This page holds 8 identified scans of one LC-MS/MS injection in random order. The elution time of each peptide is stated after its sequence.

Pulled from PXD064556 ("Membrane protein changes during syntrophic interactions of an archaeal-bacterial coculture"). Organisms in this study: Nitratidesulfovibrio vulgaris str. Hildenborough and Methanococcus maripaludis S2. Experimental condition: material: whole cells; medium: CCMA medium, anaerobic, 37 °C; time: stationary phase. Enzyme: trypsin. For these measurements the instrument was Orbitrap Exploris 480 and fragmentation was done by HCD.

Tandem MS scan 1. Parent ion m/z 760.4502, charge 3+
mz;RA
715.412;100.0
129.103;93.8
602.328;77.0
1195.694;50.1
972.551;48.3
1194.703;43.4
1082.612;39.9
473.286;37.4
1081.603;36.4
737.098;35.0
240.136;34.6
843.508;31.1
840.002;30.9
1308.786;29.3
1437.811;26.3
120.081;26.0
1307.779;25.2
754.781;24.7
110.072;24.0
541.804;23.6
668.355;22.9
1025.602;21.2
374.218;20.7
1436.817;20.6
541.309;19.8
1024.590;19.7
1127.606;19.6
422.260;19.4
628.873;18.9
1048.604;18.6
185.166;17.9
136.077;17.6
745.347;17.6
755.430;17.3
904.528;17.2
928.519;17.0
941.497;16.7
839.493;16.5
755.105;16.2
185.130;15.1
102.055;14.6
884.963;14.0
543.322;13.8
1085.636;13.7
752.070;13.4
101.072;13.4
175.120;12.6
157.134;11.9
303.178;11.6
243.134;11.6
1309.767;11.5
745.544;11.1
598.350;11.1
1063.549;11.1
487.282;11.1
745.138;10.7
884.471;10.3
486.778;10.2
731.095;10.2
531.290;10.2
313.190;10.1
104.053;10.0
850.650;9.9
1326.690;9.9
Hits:
1. LAQLARELEGLIEKLEVAGRA [99%]
Fragment assignments:
| m/z | ion |
|---|---|
| 101.072 | Imm-Q |
| 102.055 | Imm-E |
| 157.134 | a2 |
| 185.130 | b2 |
| 243.134 | internal EL |
| 303.178 | y3 |
| 313.190 | b3 |
| 374.218 | y4 |
| 422.260 | y8²⁺ |
| 473.286 | y5 |
| 486.778 | y9²⁺ |
| 487.282 | y9²⁺ M+1 |
| 541.309 | b10²⁺ |
| 543.322 | y10²⁺ |
| 602.328 | y6 |
| 715.412 | y7 |
| 839.493 | b15²⁺ |
| 840.002 | b15²⁺ M+1 |
| 843.508 | y8 |
| 972.551 | y9 |
| 1024.590 | b9 |
| 1081.603 | b10 |
| 1082.612 | b10 M+1 |
| 1085.636 | y10 |
| 1194.703 | b11 |
| 1307.779 | b12 |
| 1308.786 | b12 M+1 |
| 1436.817 | b13 |
| 1437.811 | b13 M+1 |
Elution time: 53.2 minutes

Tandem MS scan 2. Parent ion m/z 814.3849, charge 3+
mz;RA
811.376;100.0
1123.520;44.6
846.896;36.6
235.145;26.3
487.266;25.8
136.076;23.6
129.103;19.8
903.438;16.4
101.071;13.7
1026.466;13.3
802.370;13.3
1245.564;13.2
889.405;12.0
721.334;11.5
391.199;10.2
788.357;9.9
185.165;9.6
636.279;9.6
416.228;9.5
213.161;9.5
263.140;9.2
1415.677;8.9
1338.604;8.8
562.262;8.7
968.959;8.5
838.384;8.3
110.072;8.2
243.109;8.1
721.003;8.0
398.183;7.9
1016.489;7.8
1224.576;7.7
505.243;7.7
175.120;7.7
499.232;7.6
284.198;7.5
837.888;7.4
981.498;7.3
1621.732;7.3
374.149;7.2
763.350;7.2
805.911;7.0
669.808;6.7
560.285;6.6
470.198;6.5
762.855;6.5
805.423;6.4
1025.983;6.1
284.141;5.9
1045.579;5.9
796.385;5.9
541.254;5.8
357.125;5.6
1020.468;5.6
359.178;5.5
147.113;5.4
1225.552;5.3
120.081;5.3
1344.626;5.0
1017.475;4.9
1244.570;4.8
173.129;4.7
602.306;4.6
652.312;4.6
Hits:
1. YVQNMLAPWNTPHTGEDAPSGR [99%]
Fragment assignments:
| m/z | ion |
|---|---|
| 101.071 | Imm-Q |
| 110.072 | Imm-H |
| 136.076 | Imm-Y |
| 175.120 | y1 |
| 235.145 | a2 |
| 243.109 | internal QN |
| 263.140 | b2 |
| 284.141 | internal PW |
| 359.178 | internal NML |
| 374.149 | internal QNM |
| 391.199 | b3 |
| 398.183 | internal PWN |
| 416.228 | y4 |
| 487.266 | y5 |
| 499.232 | internal PWNT |
| 505.243 | b4 |
| 562.262 | y11²⁺ |
| 636.279 | b5 |
| 669.808 | y13²⁺ |
| 762.855 | y14²⁺ |
| 763.350 | y14²⁺ M+1 |
| 788.357 | y8 |
| 802.370 | y15-H2O²⁺ |
| 811.376 | y15²⁺ |
| 837.888 | y16-H2O²⁺ |
| 838.384 | y16-NH3²⁺ |
| 846.896 | y16²⁺ |
| 889.405 | y9 |
| 903.438 | y17²⁺ |
| 968.959 | y18²⁺ |
| 1017.475 | y19-NH3²⁺ |
| 1025.983 | y19²⁺ |
| 1026.466 | y10 |
| 1123.520 | y11 |
| 1224.576 | y12 |
| 1338.604 | y13 |
| 1415.677 | b12 |
| 1621.732 | y15 |
Elution time: 28.6 minutes

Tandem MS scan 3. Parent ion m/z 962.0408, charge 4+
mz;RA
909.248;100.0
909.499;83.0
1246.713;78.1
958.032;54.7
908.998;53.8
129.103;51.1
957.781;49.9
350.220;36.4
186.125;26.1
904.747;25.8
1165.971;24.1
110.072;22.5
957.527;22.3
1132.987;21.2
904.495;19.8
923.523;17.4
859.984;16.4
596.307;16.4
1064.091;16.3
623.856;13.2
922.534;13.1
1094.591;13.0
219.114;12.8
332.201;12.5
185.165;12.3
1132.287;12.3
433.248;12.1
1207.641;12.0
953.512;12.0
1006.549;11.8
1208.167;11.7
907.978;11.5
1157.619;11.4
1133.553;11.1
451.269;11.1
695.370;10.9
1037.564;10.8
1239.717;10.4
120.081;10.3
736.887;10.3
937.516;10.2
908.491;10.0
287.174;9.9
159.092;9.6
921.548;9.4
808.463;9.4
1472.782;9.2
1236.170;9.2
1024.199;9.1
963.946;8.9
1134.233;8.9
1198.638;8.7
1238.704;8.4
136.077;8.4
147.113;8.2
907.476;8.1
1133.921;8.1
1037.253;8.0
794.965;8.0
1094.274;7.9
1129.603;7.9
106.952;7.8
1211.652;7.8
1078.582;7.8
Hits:
1. VIHTNTALIDLLQRPGTPADWTGKPLDILVYGQTK [99%]
Fragment assignments:
| m/z | ion |
|---|---|
| 110.072 | Imm-H |
| 129.103 | y1-H2O |
| 136.077 | Imm-Y |
| 147.113 | y1 |
| 159.092 | Imm-W |
| 185.165 | a2 |
| 186.125 | internal GK |
| 287.174 | internal TGK |
| 350.220 | b3 |
| 433.248 | y4 |
| 451.269 | b4 |
| 596.307 | y5 |
| 623.856 | y11²⁺ |
| 695.370 | y6 |
| 794.965 | b14²⁺ |
| 808.463 | y7 |
| 859.984 | y15²⁺ |
| 908.491 | y16-H2O²⁺ |
| 908.998 | y33⁴⁺ |
| 909.248 | y33⁴⁺ M+1 |
| 909.499 | y33⁴⁺ M+2 |
| 921.548 | y8 |
| 922.534 | b17²⁺ |
| 957.527 | precursor-H2O⁴⁺ |
| 957.781 | precursor-NH3⁴⁺ |
| 958.032 | precursor-NH3⁴⁺ M+1 |
| 1006.549 | b19²⁺ |
| 1064.091 | b20²⁺ |
| 1078.582 | b10 |
| 1094.274 | y30³⁺ |
| 1132.287 | y31³⁺ |
| 1165.971 | y32³⁺ |
| 1198.638 | b22-H2O²⁺ |
| 1207.641 | b22²⁺ |
| 1211.652 | y33³⁺ |
| 1236.170 | b23²⁺ |
| 1246.713 | y11 |
Elution time: 42.3 minutes

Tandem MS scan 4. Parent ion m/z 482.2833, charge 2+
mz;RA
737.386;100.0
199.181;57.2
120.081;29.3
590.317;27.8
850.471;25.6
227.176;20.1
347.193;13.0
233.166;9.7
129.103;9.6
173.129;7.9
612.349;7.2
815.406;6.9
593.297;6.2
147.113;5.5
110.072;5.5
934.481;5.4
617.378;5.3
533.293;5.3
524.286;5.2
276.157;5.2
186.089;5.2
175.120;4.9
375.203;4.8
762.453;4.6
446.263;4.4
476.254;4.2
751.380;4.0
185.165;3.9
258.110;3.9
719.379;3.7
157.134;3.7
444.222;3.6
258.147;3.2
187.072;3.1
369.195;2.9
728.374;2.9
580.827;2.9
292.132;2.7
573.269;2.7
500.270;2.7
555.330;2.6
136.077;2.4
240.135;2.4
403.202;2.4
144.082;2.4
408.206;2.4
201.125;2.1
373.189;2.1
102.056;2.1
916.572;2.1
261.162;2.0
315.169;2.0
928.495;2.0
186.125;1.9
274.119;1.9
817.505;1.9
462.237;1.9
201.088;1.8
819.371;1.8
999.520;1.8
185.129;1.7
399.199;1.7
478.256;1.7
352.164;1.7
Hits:
1. ILFGSVAEK [99%]
Fragment assignments:
| m/z | ion |
|---|---|
| 102.056 | Imm-E |
| 120.081 | Imm-F |
| 129.103 | y1-H2O |
| 147.113 | y1 |
| 199.181 | a2 |
| 201.088 | internal AE |
| 227.176 | b2 |
| 233.166 | internal LF-CO |
| 258.147 | y2-H2O |
| 261.162 | internal LF |
| 274.119 | internal FGS-H2O |
| 276.157 | y2 |
| 292.132 | internal FGS |
| 315.169 | internal GSVA |
| 347.193 | y3 |
| 369.195 | y7²⁺ |
| 446.263 | y4 |
| 533.293 | y5 |
| 590.317 | y6 |
| 719.379 | y7-H2O |
| 737.386 | y7 |
| 850.471 | y8 |
Elution time: 25.1 minutes

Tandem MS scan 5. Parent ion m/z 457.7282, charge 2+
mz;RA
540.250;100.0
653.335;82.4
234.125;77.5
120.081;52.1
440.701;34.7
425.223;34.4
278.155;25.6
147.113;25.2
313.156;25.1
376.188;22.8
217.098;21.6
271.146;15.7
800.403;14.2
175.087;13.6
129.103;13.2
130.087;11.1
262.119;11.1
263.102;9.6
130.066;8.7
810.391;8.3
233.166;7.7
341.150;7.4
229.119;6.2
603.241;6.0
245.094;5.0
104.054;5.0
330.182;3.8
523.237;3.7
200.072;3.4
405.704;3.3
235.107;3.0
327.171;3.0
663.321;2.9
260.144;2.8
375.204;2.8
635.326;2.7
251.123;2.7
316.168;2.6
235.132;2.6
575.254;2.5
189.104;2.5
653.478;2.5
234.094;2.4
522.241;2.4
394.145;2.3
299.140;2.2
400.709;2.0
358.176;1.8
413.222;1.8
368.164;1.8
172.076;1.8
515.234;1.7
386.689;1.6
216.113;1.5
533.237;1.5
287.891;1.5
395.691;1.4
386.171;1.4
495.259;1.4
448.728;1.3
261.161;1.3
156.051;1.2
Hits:
1. NFIDFMK [99%]
Fragment assignments:
| m/z | ion |
|---|---|
| 104.054 | Imm-M |
| 120.081 | Imm-F |
| 129.103 | y1-H2O |
| 130.087 | y1-NH3 |
| 147.113 | y1 |
| 229.119 | internal ID |
| 233.166 | internal FI-CO |
| 234.125 | a2 |
| 235.107 | internal DF-CO |
| 245.094 | b2-NH3 |
| 260.144 | y2-H2O |
| 261.161 | internal FI |
| 262.119 | b2 |
| 263.102 | internal DF |
| 278.155 | y2 |
| 327.171 | y5²⁺ |
| 358.176 | b3-NH3 |
| 375.204 | b3 |
| 376.188 | internal FID |
| 394.145 | internal DFM |
| 400.709 | y6²⁺ |
| 425.223 | y3 |
| 522.241 | y4-H2O |
| 540.250 | y4 |
| 635.326 | y5-H2O |
| 653.335 | y5 |
| 800.403 | y6 |
Elution time: 34.1 minutes

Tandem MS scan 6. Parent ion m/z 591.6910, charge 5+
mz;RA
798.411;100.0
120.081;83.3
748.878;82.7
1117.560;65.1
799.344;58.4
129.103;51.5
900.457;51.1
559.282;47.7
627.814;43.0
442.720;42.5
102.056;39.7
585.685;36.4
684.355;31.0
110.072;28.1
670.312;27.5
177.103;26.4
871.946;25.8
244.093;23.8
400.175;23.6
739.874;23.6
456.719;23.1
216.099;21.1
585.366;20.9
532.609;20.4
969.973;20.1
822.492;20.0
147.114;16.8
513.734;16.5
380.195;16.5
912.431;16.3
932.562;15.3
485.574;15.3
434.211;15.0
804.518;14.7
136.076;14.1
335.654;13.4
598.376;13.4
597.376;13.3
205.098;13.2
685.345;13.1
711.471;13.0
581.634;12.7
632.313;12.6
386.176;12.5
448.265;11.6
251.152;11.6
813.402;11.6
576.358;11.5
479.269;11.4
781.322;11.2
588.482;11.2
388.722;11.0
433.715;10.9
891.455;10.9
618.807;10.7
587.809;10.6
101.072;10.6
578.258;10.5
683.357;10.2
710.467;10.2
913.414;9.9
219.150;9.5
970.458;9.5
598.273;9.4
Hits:
1. SKHMADEINEGFVEIHPEDAEKMGIK [99%]
Fragment assignments:
| m/z | ion |
|---|---|
| 102.056 | Imm-E |
| 110.072 | Imm-H |
| 120.081 | Imm-F |
| 129.103 | y1-H2O |
| 147.114 | y1 |
| 177.103 | b3²⁺ |
| 205.098 | internal GF |
| 216.099 | internal NE-CO |
| 244.093 | internal NE |
| 251.152 | internal IH |
| 335.654 | b6²⁺ |
| 380.195 | internal EIH |
| 388.722 | y7²⁺ |
| 400.175 | b7²⁺ |
| 448.265 | y4 |
| 456.719 | b8²⁺ |
| 513.734 | b9²⁺ |
| 532.609 | y14³⁺ |
| 559.282 | y10²⁺ |
| 576.358 | y5 |
| 578.258 | b10²⁺ |
| 581.634 | y15³⁺ |
| 618.807 | y11-H2O²⁺ |
| 627.814 | y11²⁺ |
| 670.312 | internal PEDAEK |
| 684.355 | y12²⁺ |
| 739.874 | y13-H2O²⁺ |
| 748.878 | y13²⁺ |
| 798.411 | y14²⁺ |
| 799.344 | b7 |
| 871.946 | y15²⁺ |
| 891.455 | y8 |
| 900.457 | y16²⁺ |
| 912.431 | b8 |
| 1117.560 | y10 |
Elution time: 26.3 minutes

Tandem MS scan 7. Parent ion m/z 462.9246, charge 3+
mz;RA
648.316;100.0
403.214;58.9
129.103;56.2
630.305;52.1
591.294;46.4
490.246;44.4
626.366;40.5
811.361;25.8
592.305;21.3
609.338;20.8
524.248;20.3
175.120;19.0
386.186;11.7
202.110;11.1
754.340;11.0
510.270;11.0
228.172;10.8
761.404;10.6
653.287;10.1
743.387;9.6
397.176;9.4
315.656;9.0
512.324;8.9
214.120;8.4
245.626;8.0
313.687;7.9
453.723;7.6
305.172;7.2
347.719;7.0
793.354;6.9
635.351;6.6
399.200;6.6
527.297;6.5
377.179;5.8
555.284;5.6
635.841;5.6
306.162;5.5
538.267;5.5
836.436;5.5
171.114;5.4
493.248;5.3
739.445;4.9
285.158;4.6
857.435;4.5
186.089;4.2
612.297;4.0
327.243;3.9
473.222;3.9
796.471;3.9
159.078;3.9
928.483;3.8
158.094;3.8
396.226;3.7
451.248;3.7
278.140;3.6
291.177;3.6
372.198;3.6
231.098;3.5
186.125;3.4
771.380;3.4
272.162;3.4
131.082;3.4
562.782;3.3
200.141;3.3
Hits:
1. VKVNANIGTSPMR [99%]
Fragment assignments:
| m/z | ion |
|---|---|
| 131.082 | internal GT-CO |
| 158.094 | y1-NH3 |
| 159.078 | internal GT |
| 175.120 | y1 |
| 186.089 | internal NA |
| 186.125 | internal VN-CO |
| 202.110 | y3²⁺ |
| 214.120 | internal VN |
| 228.172 | b2 |
| 245.626 | y4²⁺ |
| 285.158 | internal VNA |
| 305.172 | b6-NH3²⁺ |
| 306.162 | y2 |
| 313.687 | b6²⁺ |
| 315.656 | y6-H2O²⁺ |
| 327.243 | b3 |
| 372.198 | y7-H2O²⁺ |
| 386.186 | y3-NH3 |
| 399.200 | internal VNAN |
| 403.214 | y3 |
| 473.222 | y4-NH3 |
| 490.246 | y4 |
| 512.324 | b5 |
| 591.294 | y5 |
| 609.338 | b6-NH3 |
| 626.366 | b6 |
| 630.305 | y6-H2O |
| 635.841 | y12-NH3²⁺ |
| 648.316 | y6 |
| 739.445 | b7 |
| 743.387 | y7-H2O |
| 761.404 | y7 |
| 796.471 | b8 |
| 857.435 | y8-H2O |
Apparently also in the isolation window: LGTEFSDR [z=2] - b2 171.114, b3 272.162, y3 377.179, y4 524.248, y6 754.340, y7 811.361
Elution time: 15.0 minutes

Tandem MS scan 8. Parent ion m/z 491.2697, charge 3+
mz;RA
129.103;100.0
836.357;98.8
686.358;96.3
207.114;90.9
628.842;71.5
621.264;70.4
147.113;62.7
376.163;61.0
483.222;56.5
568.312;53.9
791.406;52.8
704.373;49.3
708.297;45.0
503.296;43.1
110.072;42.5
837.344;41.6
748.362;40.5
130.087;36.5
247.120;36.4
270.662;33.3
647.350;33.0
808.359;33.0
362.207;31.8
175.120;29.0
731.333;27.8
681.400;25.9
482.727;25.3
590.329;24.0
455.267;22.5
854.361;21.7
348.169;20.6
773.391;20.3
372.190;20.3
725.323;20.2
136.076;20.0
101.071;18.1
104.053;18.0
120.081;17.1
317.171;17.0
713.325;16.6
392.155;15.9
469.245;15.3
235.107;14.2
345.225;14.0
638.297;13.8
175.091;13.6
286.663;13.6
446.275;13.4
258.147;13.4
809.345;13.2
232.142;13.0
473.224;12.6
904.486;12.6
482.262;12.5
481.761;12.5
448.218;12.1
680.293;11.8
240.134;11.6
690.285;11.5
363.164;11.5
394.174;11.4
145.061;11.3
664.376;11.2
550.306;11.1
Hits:
1. KDQPVLSGGSGTLGR [99%]
Fragment assignments:
| m/z | ion |
|---|---|
| 101.071 | Imm-Q |
| 175.120 | y1 |
| 232.142 | y2 |
| 240.134 | internal LSG-H2O |
| 258.147 | internal LSG |
| 286.663 | y6-H2O²⁺ |
| 345.225 | y3 |
| 372.190 | b3 |
| 446.275 | y4 |
| 469.245 | b4 |
| 503.296 | y5 |
| 550.306 | b5-H2O |
| 568.312 | b5 |
| 590.329 | y6 |
| 647.350 | y7 |
| 664.376 | b6-NH3 |
| 681.400 | b6 |
| 686.358 | y8-H2O |
| 704.373 | y8 |
| 773.391 | y9-H2O |
| 791.406 | y9 |
| 904.486 | y10 |
Elution time: 14.0 minutes